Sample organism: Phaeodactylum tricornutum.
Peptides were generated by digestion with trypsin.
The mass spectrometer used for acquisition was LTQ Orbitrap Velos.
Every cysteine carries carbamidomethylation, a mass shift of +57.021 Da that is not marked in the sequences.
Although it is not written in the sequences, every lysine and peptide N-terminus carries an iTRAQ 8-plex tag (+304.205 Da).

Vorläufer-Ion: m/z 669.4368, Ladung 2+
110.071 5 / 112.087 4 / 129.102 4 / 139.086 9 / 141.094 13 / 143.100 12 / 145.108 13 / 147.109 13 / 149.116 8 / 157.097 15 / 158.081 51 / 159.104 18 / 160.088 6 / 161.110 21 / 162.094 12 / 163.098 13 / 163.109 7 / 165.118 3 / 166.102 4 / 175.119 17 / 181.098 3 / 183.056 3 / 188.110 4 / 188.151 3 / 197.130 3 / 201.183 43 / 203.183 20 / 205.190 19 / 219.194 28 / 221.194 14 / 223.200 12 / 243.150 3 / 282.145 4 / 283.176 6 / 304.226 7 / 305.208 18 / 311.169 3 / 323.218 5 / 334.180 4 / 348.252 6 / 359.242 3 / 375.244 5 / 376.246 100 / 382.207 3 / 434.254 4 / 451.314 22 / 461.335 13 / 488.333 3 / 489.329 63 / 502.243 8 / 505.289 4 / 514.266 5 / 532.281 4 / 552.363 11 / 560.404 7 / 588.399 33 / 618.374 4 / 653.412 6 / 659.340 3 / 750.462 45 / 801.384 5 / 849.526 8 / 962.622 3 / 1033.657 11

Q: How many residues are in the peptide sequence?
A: 7 amino acid residues.

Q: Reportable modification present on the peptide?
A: Nope.

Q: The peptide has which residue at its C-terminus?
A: Lysine [K].

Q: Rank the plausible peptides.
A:
* AIVPTTK	confident, 99%

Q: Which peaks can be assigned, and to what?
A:
a1 348.252
b1 376.246
y1 451.314
a2 461.335
b2 489.329
y2 552.363
a3 560.404
b3 588.399
y3 653.412
y4 750.462
y5 849.526
y6 962.622

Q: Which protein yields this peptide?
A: Phosphoglycerate kinase (PGK2, Q9LLY5), residues 87 to 93.

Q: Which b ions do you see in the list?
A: b1, b2 and b3.

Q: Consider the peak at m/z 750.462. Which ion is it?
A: The peak at m/z 750.462 is the ion y4, which here means the last 4 residues (PTTK), charge 1+.

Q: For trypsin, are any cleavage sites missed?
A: It has none.